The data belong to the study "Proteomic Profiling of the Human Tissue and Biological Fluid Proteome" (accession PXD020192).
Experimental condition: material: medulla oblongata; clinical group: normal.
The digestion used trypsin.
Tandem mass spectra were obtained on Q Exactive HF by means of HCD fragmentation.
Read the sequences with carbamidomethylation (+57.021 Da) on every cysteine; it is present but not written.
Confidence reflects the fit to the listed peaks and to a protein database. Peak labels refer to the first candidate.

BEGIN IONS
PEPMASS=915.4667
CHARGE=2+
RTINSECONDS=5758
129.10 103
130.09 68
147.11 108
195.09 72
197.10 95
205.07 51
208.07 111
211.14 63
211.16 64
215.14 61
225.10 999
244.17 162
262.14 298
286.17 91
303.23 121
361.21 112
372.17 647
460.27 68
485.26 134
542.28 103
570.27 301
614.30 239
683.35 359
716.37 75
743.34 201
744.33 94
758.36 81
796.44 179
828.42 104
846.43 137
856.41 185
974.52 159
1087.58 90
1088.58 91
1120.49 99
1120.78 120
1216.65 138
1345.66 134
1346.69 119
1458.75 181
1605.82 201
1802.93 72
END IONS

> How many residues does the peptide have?
15 residues long.

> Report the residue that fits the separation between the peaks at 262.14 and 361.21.
The spacing of 99.07 matches valine (V), whose residue mass is 99.07.

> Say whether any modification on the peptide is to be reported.
No, nothing to report.

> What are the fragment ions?
129.10 → y1-H2O+
130.09 → y1-NH3+
147.11 → y1+
197.10 → a2+
225.10 → b2+
262.14 → y2+
361.21 → y3+
372.17 → b3+
460.27 → y4+
485.26 → b4+
614.30 → b5+
743.34 → b6+
828.42 → y7-H2O+
846.43 → y7+
856.41 → b7+
974.52 → y8+
1087.58 → y9+
1088.58 → y9+ iso1
1216.65 → y10+
1345.66 → y11+
1458.75 → y12+
1605.82 → y13+

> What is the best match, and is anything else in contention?
SHFLEEIKEQEVVDK 99%